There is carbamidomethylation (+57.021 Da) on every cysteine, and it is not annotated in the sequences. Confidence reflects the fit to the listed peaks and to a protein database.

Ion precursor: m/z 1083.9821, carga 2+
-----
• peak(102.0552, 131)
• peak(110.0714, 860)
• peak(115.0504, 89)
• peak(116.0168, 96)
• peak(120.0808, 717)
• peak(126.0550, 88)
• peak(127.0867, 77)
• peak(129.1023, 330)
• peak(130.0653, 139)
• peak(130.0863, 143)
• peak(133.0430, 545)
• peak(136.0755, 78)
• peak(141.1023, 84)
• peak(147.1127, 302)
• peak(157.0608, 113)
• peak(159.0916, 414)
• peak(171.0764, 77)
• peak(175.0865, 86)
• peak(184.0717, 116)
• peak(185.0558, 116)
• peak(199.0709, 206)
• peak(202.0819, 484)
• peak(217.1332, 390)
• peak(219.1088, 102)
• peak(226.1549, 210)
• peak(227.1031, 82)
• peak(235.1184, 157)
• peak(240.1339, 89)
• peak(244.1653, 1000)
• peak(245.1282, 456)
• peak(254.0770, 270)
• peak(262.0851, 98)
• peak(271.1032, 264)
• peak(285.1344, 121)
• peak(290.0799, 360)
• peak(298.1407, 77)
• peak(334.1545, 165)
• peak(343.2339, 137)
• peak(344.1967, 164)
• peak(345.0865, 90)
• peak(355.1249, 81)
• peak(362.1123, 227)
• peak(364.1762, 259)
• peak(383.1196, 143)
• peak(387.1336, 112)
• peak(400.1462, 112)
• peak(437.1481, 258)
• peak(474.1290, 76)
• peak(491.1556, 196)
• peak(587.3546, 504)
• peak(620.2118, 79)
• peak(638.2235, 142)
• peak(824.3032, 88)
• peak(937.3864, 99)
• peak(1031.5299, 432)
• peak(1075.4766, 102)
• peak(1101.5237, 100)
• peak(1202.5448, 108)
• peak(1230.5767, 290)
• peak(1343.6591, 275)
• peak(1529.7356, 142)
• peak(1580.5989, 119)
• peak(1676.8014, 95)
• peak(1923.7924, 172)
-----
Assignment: SNCEFWIEDDFHPFVPK, probability 99%
Formula: C101H135N23O29S
Source protein: Bm10631 (17DIII, Q71TT6)
Protein's organism: Brugia malayi
Precursor neutral mass: 2165.950 Da
Peptide ends: one end was not made by the enzyme
Residues whose order the peaks leave open: S1-N2, E8-H12, P13-F14
Explained peaks: {"244.1653": "y2", "110.0714": "Imm-H", "120.0808": "Imm-F", "133.0430": "Imm-C(cam)", "587.3546": "y5", "202.0819": "b2", "245.1282": "int. PF", "159.0916": "Imm-W", "217.1332": "int. PF-CO", "290.0799": "int. CE", "129.1023": "y1-H2O", "147.1127": "y1", "1230.5767": "y10", "1343.6591": "y11", "437.1481": "int. CEF", "362.1123": "b3", "226.1549": "y2-H2O", "491.1556": "b4", "1923.7924": "b15", "334.1545": "int. FW", "344.1967": "int. PFV", "235.1184": "int. HP", "130.0863": "y1-NH3", "638.2235": "b5", "1529.7356": "y12", "343.2339": "y3", "102.0552": "Imm-E", "285.1344": "int. FH", "1580.5989": "b12", "184.0717": "b2-H2O", "185.0558": "b2-NH3", "1075.4766": "precursor-NH3²⁺", "937.3864": "b7", "262.0851": "int. CE-CO", "1676.8014": "y13", "345.0865": "b3-NH3", "824.3032": "b6", "620.2118": "b5-H2O", "474.1290": "b4-NH3"}

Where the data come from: The biological source of the sample is Brugia malayi. Recorded for this sample: material: microfilariae; time: microfilariae; treatment: PNGase F deglycosylation in 18O water; extract: total tryptic peptides (no enrichment). Enzyme used for proteolysis: trypsin. Measured on Q Exactive (HCD).